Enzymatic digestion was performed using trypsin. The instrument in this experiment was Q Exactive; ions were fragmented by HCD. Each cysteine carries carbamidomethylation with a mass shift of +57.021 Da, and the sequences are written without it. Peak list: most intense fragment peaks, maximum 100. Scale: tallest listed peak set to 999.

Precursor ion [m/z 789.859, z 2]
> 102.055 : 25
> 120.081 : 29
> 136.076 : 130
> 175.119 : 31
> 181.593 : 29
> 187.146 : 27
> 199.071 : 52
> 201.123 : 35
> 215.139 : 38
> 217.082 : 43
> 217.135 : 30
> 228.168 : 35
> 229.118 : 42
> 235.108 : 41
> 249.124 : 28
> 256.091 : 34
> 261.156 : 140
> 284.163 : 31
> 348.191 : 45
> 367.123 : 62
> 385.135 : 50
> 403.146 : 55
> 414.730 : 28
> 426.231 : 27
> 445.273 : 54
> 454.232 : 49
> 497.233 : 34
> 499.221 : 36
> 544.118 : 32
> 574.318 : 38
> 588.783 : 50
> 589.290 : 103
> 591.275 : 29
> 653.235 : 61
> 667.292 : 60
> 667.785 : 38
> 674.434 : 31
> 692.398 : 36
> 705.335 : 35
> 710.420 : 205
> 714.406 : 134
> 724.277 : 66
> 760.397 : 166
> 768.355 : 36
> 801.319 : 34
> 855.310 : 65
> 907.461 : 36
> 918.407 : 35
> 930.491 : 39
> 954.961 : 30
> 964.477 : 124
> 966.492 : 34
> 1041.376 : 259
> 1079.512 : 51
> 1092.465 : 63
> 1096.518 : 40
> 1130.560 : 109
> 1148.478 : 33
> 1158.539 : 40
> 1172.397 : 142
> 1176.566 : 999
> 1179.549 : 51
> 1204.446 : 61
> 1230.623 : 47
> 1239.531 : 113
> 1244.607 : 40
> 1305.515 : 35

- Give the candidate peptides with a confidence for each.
  #1 EGSEPDGFWEALGGK, probability 0.95

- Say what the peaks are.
  m/z 1176.566: y11
m/z 760.397: y7
m/z 261.156: y3
m/z 964.477: y9
m/z 403.146: b4
m/z 445.273: y5
m/z 199.071: int(SE-H2O)
m/z 1079.512: y10
m/z 385.135: b4-H2O
m/z 588.783: y11(2+)
m/z 454.232: y8(2+)
m/z 217.082: int(SE)
m/z 1158.539: y11-H2O
m/z 574.318: y6
m/z 907.461: y8
m/z 801.319: b8-H2O
m/z 256.091: b3-H2O
m/z 120.081: F immonium
m/z 102.055: a1

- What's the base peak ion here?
  m/z: 1176.566 | Ion: y11 | Description: the last 11 residues (PDGFWEALGGK), charge 1+

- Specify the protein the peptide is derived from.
  Gelsolin (GSN, P06396), residues 634 to 648.

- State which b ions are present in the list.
  b4.